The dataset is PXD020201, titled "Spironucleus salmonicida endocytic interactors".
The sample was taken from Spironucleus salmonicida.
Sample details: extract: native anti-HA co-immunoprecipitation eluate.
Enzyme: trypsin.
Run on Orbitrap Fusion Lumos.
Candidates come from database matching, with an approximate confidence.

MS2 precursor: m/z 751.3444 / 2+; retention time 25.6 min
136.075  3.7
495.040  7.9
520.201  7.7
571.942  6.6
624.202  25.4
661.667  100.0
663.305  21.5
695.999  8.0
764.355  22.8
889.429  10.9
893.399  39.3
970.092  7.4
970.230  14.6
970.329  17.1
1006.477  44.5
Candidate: ASSSYIETPFEDR
Probability: 90%
Modified residues: none | Chemical formula: C65H96N16O25 | Bonds covered: 4 of 12 | From protein: Uncharacterized protein (SS50377_16787, V6LFZ0) | Location: 82-94 | Taxon: Spironucleus salmonicida | Residues the ladder does not order: A1-Y5, P9-R13
Fragment matches:
136.075  immonium Y
663.305  y5
764.355  y6
893.399  y7
1006.477  y8